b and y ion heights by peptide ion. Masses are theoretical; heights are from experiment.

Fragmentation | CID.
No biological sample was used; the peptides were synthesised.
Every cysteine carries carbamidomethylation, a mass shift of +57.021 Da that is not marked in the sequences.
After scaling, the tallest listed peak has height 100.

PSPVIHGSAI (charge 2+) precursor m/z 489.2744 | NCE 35
(185.0921,25) = b2,(203.1390,5) = y2,(282.1448,4) = b3
(316.1818,2) = b6 2+,(344.6925,1) = b7 2+,(347.1925,8) = y4
(348.7056,1) = y7 2+,(381.2133,12) = b4,(388.2085,11) = b8 2+
(397.2320,67) = y8 2+,(423.7271,21) = b9 2+,(440.7480,6) = y9 2+
(484.2514,2) = y5,(494.2973,5) = b5,(597.3355,10) = y6
(631.3562,25) = b6,(688.3777,3) = b7,(696.4039,3) = y7
(775.4097,6) = b8,(793.4567,100) = y8,(846.4468,5) = b9
(880.4887,9) = y9

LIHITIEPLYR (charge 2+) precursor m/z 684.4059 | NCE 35
(346.2287,7) = b6 2+,(364.2343,32) = b3,(451.2664,3) = y3
(459.2764,2) = b8 2+,(477.3184,21) = b4,(548.3191,23) = y4
(571.3218,100) = y9 2+,(578.3661,13) = b5,(627.8639,5) = y10 2+
(677.3617,17) = y5,(691.4501,3) = b6,(790.4457,19) = y6
(820.4927,18) = b7,(891.4935,68) = y7,(1004.5775,29) = y8
(1141.6365,3) = y9,(1193.6929,2) = b10

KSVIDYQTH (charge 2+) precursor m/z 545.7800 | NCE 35
(156.0768,14) = y1,(216.1343,8) = b2,(257.1244,27) = y2
(274.6268,2) = y4 2+,(315.2027,12) = b3,(332.1403,1) = y5 2+
(385.1830,8) = y3,(388.6823,4) = y6 2+,(428.2867,20) = b4
(438.2165,1) = y7 2+,(468.2453,5) = b8 2+,(481.7325,2) = y8 2+
(663.2733,55) = y5,(706.3770,10) = b6,(776.3574,57) = y6
(834.4356,17) = b7,(875.4258,30) = y7,(935.4833,50) = b8
(962.4578,100) = y8

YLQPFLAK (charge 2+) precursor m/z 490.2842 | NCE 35
(218.1499,4) = y2,(277.1547,46) = b2,(331.2340,3) = y3
(352.2105,9) = y6 2+,(405.2133,33) = b3,(408.7525,3) = y7 2+
(478.3024,2) = y4,(575.3552,94) = y5,(703.4138,100) = y6
(762.4185,3) = b6,(816.4978,4) = y7,(833.4556,2) = b7

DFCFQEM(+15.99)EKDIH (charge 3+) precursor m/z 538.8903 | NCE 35
(263.1026,6) = b2,(269.1608,4) = y2,(423.1333,7) = b3
(459.2053,4) = y7 2+,(512.2827,1) = y4,(523.2346,7) = y8 2+
(596.7688,49) = y9 2+,(673.7550,3) = b10 2+,(676.7841,100) = y10 2+

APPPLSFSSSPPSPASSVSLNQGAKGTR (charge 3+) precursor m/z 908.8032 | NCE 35
(472.7672,4) = y9 2+,(476.2867,4) = b5,(516.2833,2) = y10 2+
(563.3188,4) = b6,(589.3416,6) = y6,(609.3335,2) = y12 2+
(688.3680,2) = y14 2+,(710.3872,4) = b7,(717.4002,2) = y7
(736.8944,11) = y15 2+,(780.4105,6) = y16 2+,(797.4192,4) = b8
(828.9368,6) = y17 2+,(831.4431,8) = y8,(877.4632,62) = y18 2+
(884.4512,6) = b9,(920.9792,6) = y19 2+,(944.5272,6) = y9
(964.4952,15) = y20 2+,(971.4833,11) = b10,(1008.0112,21) = y21 2+
(1031.5592,13) = y10,(1068.5360,4) = b11,(1081.5454,23) = y22 2+
(1125.0615,15) = y23 2+,(1130.6277,4) = y11,(1165.5887,2) = b12
(1181.6035,4) = y24 2+,(1196.6108,2) = b25 2+,(1217.6597,4) = y12
(1225.1216,6) = b26 2+,(1230.1299,32) = y25 2+,(1252.6208,4) = b13
(1278.6562,100) = y26 2+,(1304.6917,2) = y13,(1472.7816,2) = y15

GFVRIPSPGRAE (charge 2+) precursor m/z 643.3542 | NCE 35
(205.0972,3) = b2,(219.0975,2) = y2,(304.1656,4) = b3
(375.1987,1) = y3,(427.7478,1) = b8 2+,(432.2201,5) = y4
(460.2667,36) = b4,(491.7751,5) = y9 2+,(529.2729,13) = y5
(534.3091,63) = b10 2+,(541.3093,4) = y10 2+,(569.8276,13) = b11 2+
(573.3508,16) = b5,(616.3049,9) = y6,(670.4035,2) = b6
(713.3577,100) = y7,(757.4355,26) = b7,(826.4418,32) = y8
(911.5098,8) = b9,(1138.6479,2) = b11

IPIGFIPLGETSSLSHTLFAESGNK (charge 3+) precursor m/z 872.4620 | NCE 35
(318.1772,3) = y3,(324.2282,2) = b3,(381.2496,1) = b4
(405.2092,4) = y4,(433.2243,1) = y8 2+,(528.3181,14) = b5
(534.2518,4) = y5,(595.7936,2) = y11 2+,(605.2889,4) = y6
(641.4021,14) = b6,(652.3357,2) = y12 2+,(738.4549,2) = b7
(752.3574,6) = y7,(789.8915,3) = y15 2+,(825.4485,3) = b16 2+
(851.5389,4) = b8,(854.4128,8) = y16 2+,(865.4414,5) = y8
(882.9236,4) = y17 2+,(932.5144,2) = b18 2+,(939.4656,3) = y18 2+
(966.4891,7) = y9,(987.9920,100) = y19 2+,(1037.6030,3) = b10
(1044.5341,25) = y20 2+,(1103.5480,6) = y10,(1106.0884,5) = b21 2+
(1118.0682,10) = y21 2+,(1138.6506,3) = b11,(1146.5790,45) = y22 2+
(1190.5801,6) = y11,(1203.1210,27) = y23 2+,(1251.6473,3) = y24 2+
(1312.7147,1) = b13,(1390.6962,2) = y13,(1477.7281,1) = y14

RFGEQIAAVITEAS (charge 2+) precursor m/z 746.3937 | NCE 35
(304.1768,2) = b2,(306.1296,3) = y3,(401.7140,2) = b7 2+
(407.1772,11) = y4,(437.2325,3) = b8 2+,(486.7667,15) = b9 2+
(490.2408,3) = b4,(520.2613,25) = y5,(543.3087,19) = b10 2+
(593.8326,13) = b11 2+,(618.2994,13) = b5,(619.3297,17) = y6
(658.3539,42) = b12 2+,(690.3668,59) = y7,(693.8724,100) = b13 2+
(731.3835,12) = b6,(761.4039,3) = y8,(802.4206,11) = b7
(873.4577,22) = b8,(874.4880,11) = y9,(972.5261,62) = b9
(1002.5466,4) = y10,(1085.6102,42) = b10,(1131.5892,2) = y11
(1186.6578,8) = b11,(1315.7004,3) = b12

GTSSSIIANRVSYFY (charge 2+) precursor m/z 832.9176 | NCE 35
(329.1496,55) = y2,(492.2129,21) = y3,(494.2645,2) = b10 2+
(533.2566,4) = b6,(543.7988,4) = b11 2+,(566.7929,1) = y9 2+
(579.2449,19) = y4,(587.3148,3) = b12 2+,(646.3406,8) = b7
(666.8510,1) = y11 2+,(668.8464,22) = b13 2+,(678.3134,15) = y5
(710.3670,7) = y12 2+,(717.3777,6) = b8,(742.3806,91) = b14 2+
(753.8830,3) = y13 2+,(804.4069,3) = y14 2+,(948.4574,28) = y7
(987.5218,34) = b10,(1019.4945,45) = y8,(1086.5902,100) = b11
(1132.5786,42) = y9,(1173.6222,76) = b12,(1245.6626,6) = y10
(1332.6947,4) = y11,(1336.6855,98) = b13,(1483.7540,1) = b14